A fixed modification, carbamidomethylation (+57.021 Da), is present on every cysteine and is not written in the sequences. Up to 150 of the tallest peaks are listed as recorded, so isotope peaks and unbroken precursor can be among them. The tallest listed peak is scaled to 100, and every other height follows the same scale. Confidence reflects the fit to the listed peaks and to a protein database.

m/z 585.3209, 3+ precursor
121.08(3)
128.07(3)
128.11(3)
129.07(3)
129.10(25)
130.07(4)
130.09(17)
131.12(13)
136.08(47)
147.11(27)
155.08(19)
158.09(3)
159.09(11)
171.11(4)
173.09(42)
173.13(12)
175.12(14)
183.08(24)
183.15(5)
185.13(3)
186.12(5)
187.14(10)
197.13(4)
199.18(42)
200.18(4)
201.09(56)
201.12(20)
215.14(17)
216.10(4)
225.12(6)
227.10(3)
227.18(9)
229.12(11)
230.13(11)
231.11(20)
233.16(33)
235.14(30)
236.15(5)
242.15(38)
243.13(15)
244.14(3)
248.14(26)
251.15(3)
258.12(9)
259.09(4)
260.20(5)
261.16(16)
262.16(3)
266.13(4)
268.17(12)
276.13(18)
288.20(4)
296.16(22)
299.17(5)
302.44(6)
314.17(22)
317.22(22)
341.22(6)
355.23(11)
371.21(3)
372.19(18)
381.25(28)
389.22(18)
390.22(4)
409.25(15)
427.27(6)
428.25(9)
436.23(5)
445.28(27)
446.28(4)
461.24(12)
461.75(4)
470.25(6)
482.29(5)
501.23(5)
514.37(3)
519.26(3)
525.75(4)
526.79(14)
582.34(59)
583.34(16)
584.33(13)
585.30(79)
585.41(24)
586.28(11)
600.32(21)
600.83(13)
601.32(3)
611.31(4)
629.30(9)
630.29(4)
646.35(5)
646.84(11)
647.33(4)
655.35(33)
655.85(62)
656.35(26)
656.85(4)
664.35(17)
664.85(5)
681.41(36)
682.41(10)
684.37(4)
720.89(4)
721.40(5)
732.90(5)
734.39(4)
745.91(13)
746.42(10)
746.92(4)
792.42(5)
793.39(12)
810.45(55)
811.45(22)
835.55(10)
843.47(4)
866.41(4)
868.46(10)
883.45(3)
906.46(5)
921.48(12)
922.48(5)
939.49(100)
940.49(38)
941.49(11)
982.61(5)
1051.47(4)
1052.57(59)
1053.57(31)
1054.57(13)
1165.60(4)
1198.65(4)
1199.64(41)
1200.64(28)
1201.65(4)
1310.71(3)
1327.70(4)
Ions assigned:
mz,ion
147.11,y1
260.20,y2
317.22,y3
445.28,y4
582.34,y5
681.41,y6
810.45,y7
939.49,y8
470.25,y8(2+)
1052.57,y9
526.79,y9(2+)
1199.64,y10
600.32,y10(2+)
1327.70,y11
664.35,y11(2+)
201.09,b2
314.17,b3
655.35,b11(2+)
129.10,y1-18
130.09,y1-17
427.27,y4-18
428.25,y4-17
921.48,y8-18
461.24,y8-18(2+)
655.85,y11-17(2+)
183.08,b2-18
296.16,b3-18
409.25,b4-18
684.37,b6-18
173.09,a2
171.11,internal GI
185.13,internal AL
199.18,internal LI-28
201.12,internal Q[+0.9840]V-28
215.14,internal LE-28
225.12,internal LE-18
227.18,internal LI
229.12,internal Q[+0.9840]V
233.16,internal FL-28
242.15,internal IQ
243.13,internal LE
248.14,internal QF-28
259.09,internal EQ[+0.9840]
261.16,internal FL
266.13,internal HQ
276.13,internal QF
299.17,internal QGI
355.23,internal LIQ
389.22,internal IQF
436.23,internal HQGI
200.18,internal LI-28 isotope
244.14,internal LE isotope
446.28,y4 isotope
461.75,y8-18(2+) isotope
583.34,y5 isotope
600.83,y10(2+) isotope
656.35,y11-17(2+) isotope
656.85,y11-17(2+) 2nd isotope
664.85,y11(2+) isotope
682.41,y6 isotope
811.45,y7 isotope
922.48,y8-18 isotope
940.49,y8 isotope
941.49,y8 2nd isotope
1053.57,y9 isotope
1054.57,y9 2nd isotope
1200.64,y10 isotope
1201.65,y10 2nd isotope
Suggested sequence: EALIQFLEQ[+0.9840]VHQGIK - 0.99
Modifications: deamidation on Q9; Calculated monoisotopic mass: 1752.9410 Da; Error: -0.1 ppm; Matched intensity: 69%; Bond coverage: 13 of 14; Protein: Carboxypeptidase N catalytic chain (CPN1, P15169); Organism: Homo sapiens; Precursor neutral mass: 1752.941 Da

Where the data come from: Biological source: Homo sapiens. The digestion used trypsin. Measured on Q Exactive HF.